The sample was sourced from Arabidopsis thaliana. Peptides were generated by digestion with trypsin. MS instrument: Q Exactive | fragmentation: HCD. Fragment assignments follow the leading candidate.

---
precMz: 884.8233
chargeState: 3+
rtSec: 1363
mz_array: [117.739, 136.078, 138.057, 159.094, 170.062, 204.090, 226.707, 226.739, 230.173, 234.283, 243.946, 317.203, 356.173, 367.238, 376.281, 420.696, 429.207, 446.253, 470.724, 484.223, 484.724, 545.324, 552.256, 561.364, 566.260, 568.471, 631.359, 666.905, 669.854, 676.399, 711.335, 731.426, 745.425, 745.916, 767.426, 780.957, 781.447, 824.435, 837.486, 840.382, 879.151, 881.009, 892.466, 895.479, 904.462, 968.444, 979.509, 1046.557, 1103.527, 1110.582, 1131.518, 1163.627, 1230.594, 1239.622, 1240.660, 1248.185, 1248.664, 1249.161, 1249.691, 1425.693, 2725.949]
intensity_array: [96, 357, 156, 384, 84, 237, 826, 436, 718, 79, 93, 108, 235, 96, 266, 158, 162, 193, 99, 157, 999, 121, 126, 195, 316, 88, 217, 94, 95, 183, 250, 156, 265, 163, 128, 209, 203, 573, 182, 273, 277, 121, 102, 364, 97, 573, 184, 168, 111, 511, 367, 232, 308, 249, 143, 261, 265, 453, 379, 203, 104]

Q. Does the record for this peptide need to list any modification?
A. Yes. Present: a TMT 6/10/11-plex tag on the N-terminus, a TMT 6/10/11-plex tag on K7 and a TMT 6/10/11-plex tag on K18.

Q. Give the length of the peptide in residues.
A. 18 residues long.

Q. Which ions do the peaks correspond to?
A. y1 +K[TMT6plex] = 376.281 | y3 +NA = 561.364 | y4 +D = 676.399 | y6 +TD = 892.466 | y7 +S = 979.509 | y9 +AL = 1163.627 | b1 +[TMT6plex]-S = 317.203 | b2 +E = 446.253 | b3 +V = 545.324 | b6 +TEE = 904.462 | b7++ +K[TMT6plex] = 631.359 | b9++ +VE = 745.425 | b10++ +A = 780.957 | b11++ +L = 837.486 | b12++ +S = 881.009 | b15++ +TDD = 1046.557 | p-NH3+++ = 879.151 | whole tag = 230.173 | b9++ iso1 = 745.916 | b10++ iso1 = 781.447

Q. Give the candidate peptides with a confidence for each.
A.
* [TMT6plex]-SEVTEEK[TMT6plex]VEALSTDDNAK[TMT6plex] (firm, 99%)

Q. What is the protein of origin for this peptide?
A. Uveal autoantigen with coiled-coil/ankyrin (DL3935W, A0A1P8B3W0), residues 159 to 176; number of other genes with the same peptide: 3.

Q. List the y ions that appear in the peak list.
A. y1, y3, y4, y6, y7 and y9.

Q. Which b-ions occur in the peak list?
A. b1, b2, b3, b6, b7, b9, b10, b11, b12 and b15.